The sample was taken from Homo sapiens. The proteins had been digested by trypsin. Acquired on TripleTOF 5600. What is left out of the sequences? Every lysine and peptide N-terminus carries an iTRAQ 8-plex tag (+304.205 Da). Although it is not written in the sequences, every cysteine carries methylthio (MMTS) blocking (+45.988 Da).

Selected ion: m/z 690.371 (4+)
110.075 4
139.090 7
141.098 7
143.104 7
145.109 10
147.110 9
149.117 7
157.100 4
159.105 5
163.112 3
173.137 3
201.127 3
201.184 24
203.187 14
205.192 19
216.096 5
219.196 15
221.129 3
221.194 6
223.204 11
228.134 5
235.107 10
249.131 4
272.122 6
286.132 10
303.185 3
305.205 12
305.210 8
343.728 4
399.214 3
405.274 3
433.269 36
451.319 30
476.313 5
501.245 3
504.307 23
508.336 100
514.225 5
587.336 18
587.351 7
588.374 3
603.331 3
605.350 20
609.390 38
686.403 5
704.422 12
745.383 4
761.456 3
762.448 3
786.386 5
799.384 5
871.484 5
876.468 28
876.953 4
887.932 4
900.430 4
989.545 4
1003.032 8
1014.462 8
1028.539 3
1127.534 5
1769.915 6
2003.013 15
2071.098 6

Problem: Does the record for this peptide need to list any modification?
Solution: No, there is none to report.

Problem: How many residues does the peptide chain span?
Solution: A total of 20 residues.

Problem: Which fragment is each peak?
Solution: 451.319: y1, 508.336: y2, 609.390: y3, 871.484: y5, 1769.915: y13, 433.269: b1, 504.307: b2, 605.350: b3, 704.422: b4, 761.456: b5, 876.468: b6, 989.545: b7, 2003.013: b16, 876.953: y13-NH3^2, 587.351: b3-H2O, 686.403: b4-H2O, 405.274: a1, 476.313: a2, 216.096: int(NT), 228.134: int(IN), 272.122: int(VGD), 305.210: whole tag

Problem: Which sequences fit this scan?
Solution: QATVGDINTERPGMLDFTGK
Confidence: 0.99